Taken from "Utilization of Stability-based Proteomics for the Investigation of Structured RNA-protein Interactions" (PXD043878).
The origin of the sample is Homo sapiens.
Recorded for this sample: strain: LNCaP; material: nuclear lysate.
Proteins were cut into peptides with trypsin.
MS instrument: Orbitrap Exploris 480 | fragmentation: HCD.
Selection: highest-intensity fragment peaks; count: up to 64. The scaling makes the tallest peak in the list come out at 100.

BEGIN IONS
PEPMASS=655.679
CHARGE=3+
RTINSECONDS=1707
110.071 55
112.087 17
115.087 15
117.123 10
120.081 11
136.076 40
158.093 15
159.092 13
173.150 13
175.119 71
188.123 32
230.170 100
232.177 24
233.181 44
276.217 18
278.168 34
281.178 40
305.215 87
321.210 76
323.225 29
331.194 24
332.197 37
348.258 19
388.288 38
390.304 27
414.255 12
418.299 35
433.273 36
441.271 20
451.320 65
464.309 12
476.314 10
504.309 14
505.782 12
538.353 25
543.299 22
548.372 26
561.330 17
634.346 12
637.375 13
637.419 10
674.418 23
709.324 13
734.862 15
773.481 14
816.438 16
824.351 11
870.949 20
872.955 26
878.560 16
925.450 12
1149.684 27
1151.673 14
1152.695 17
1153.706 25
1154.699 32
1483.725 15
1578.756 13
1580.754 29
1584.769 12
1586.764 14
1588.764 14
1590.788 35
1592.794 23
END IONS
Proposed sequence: (tmtpro)-LM(ox)AEDEEGYRK(tmtpro), fairly confident
Modifications: a TMTpro tag on the N-terminus, oxidation on M2 and a TMTpro tag on K11; Chemical formula: C72[13C]14H139N17[15N]4O28S; Calculated monoisotopic mass: 1964.0170 Da; Matched intensity: 21%; Bonds covered: 4 of 10; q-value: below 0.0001; Observed mass: 1964.015 Da; Stretches of unproven order: M2-D5, G8-R10
Assigned peaks: intact tag 305.215, y1 451.320, immonium Y 136.076, b1 418.299, a1 390.304, y6++ 543.299, immonium R-NH3 112.087, b5-CH4SO 816.438, y10-CH4SO 1483.725, precursor-CH4SO+++ 634.346, y4++ 414.255